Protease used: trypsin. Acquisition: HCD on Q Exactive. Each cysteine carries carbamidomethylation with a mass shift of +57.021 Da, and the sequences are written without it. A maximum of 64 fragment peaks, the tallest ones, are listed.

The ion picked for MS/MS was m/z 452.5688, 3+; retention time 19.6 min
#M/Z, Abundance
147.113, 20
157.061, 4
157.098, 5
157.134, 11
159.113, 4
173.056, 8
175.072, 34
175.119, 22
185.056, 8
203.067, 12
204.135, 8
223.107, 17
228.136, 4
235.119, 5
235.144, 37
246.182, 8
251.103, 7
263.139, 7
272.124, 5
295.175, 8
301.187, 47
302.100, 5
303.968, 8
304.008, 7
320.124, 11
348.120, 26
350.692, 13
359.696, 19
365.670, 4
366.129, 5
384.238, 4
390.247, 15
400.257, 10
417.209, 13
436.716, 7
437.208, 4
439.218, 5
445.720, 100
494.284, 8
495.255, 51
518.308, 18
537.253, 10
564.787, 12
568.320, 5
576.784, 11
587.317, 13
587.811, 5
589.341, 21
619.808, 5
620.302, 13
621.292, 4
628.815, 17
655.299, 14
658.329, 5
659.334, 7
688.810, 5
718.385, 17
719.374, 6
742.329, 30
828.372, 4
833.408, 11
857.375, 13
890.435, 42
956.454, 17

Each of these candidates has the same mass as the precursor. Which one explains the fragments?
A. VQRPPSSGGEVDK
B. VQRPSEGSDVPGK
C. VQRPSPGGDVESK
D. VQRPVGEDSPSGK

B.

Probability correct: 0.99
Peak labels: 147.113 (y1) | 204.135 (y2) | 228.136 (b2) | 301.187 (y3) | 384.238 (b3) | 400.257 (y4) | 564.787 (y11^2) | 568.320 (b5) | 576.784 (b11^2) | 619.808 (y12-18^2) | 620.302 (y12-17^2) | 628.815 (y12^2) | 659.334 (y7) | 956.454 (b9)